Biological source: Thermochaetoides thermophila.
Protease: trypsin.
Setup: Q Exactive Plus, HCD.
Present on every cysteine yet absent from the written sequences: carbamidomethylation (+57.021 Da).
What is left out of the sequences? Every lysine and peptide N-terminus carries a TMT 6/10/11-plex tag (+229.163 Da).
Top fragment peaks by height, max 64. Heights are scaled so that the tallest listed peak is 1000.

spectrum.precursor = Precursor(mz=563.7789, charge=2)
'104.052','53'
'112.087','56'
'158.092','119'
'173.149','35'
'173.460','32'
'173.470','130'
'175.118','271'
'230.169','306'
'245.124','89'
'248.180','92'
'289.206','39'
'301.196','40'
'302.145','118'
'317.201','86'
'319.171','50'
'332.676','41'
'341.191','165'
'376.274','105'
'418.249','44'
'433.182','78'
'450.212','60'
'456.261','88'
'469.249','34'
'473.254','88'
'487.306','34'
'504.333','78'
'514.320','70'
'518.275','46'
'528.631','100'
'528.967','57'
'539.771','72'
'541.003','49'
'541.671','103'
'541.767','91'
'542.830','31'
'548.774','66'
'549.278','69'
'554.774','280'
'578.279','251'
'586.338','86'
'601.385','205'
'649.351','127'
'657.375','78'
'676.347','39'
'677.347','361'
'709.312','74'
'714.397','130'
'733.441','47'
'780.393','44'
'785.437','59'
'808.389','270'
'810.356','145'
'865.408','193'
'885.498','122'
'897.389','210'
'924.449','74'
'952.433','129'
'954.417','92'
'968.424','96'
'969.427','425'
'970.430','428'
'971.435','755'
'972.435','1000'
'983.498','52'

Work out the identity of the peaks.
677.347 → b4
230.169 → intact tag
554.774 → parent-H2O²⁺
175.118 → y1
808.389 → b5
578.279 → b3
865.408 → b6
810.356 → y7
952.433 → b7
649.351 → a4
158.092 → y1-NH3
302.145 → y3-NH3
245.124 → y2-NH3
317.201 → b1
433.182 → y4-NH3
924.449 → a7
709.312 → y6
549.278 → y5
450.212 → y4
112.087 → imm. R-NH3
104.052 → imm. M
319.171 → y3
418.249 → b2
780.393 → a5
289.206 → a1

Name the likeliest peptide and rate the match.
STCVMGSR
Estimated probability: 99%

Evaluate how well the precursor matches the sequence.
Error -3.6 ppm vs. calculated m/z 563.7810.

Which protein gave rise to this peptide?
Acetyl-CoA hydrolase (CTHT_0015140, G0S1X1, Chaetomium thermophilum), residues 384 to 391.